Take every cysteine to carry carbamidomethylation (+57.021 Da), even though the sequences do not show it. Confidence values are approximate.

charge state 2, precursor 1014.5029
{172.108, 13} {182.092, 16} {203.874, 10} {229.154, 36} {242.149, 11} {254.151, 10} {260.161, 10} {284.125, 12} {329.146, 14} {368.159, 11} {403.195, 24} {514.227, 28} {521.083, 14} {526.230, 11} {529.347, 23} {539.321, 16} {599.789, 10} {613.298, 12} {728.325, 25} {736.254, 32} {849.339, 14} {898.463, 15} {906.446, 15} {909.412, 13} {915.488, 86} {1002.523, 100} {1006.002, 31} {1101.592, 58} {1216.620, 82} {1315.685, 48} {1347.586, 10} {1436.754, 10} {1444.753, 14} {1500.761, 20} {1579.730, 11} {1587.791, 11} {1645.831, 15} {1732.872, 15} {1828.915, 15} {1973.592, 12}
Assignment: QAPSGSGQVDVSPSSDRLQL (confidence 99%)
Mods: none; Mass error: -0.4 ppm; Matched intensity: 62%; Protein: Probable aconitate hydratase, mitochondrial (aco-2, P34455); Observed mass: 2026.991 Da; Residues whose order the peaks leave open: Q1-A2, P3-G5, G7-Q8, P13-D16, R17-L18, Q19-L20
Explained peaks: 260.161 y2 | 529.347 y4 | 915.488 y8 | 1002.523 y9 | 1101.592 y10 | 1216.620 y11 | 1315.685 y12 | 1500.761 y14 | 1587.791 y15 | 1828.915 y18 | 242.149 y2-H2O | 898.463 y8-NH3 | 906.446 y18-NH3²⁺ | 182.092 b2-H2O | 909.412 b10-H2O | 172.108 a2 | 329.146 int. PSGS | 514.227 int. PSGSGQ

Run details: Sample from Caenorhabditis elegans. Sample conditions: strain: syp-4::ha(ie29); gfp::cosa-1(meIs8); genotype: HA-tagged SYP-4, GFP-tagged COSA-1; material: meiotic nuclei from germline; time: young adult (48 hours after L1); medium: peptone-enriched nematode growth medium with E. coli OP50; treatment: bait: anti-HA antibody (SYP-4::HA); extract: anti-HA immunoprecipitation, in-gel digestion. enzyme=chymotrypsin.